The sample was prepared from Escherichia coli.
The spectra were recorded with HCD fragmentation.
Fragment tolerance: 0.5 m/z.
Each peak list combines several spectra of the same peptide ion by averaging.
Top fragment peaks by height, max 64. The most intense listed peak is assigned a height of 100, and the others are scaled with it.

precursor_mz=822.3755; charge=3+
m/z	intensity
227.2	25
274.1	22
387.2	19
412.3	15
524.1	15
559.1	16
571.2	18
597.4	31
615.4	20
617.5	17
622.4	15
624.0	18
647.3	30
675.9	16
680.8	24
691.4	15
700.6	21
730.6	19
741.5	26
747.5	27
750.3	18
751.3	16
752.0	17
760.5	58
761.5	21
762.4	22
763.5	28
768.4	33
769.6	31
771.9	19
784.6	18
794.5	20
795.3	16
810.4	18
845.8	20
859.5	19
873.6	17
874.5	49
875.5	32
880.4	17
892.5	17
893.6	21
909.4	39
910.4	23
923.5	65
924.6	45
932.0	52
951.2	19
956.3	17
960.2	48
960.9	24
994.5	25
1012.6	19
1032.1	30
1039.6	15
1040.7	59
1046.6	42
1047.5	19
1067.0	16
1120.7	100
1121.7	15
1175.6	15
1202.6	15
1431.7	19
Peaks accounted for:
691.4 y6
762.4 y7 +A
909.4 y8 +F
1046.6 y9 +H
680.8 y12 2+ +N[Deamidated]AQ
1431.7 y13 +A
752.0 y14 2+ +A
795.3 y15 2+ +S
845.8 y16 2+ +T
874.5 y17 2+ +G
960.2 y19 2+ +GN
227.2 b2 +IL
387.2 b3 +C[Carbamidomethyl]
923.5 b18 2+
892.5 y8-NH3
910.4 y8 isotope
1047.5 y9 isotope
Peptide matches:
#1 ILC[Carbamidomethyl]C[Carbamidomethyl]GNGTSAAN[Deamidated]AQHFAASMINR (confidence 0.85)
#2 ILC[Carbamidomethyl]C[Carbamidomethyl]GNGTSAANAQHFAASMIN[Deamidated]R (confidence 0.10)
Same sequence; the site is what is uncertain.
PTMs: carbamidomethylation on C3, carbamidomethylation on C4 and deamidation on N12; Share of listed intensity explained: 29%; Cleavages seen: 14 of 22; Source protein: DnaA initiator-associating protein DiaA (diaA, P66817); Location: 44-66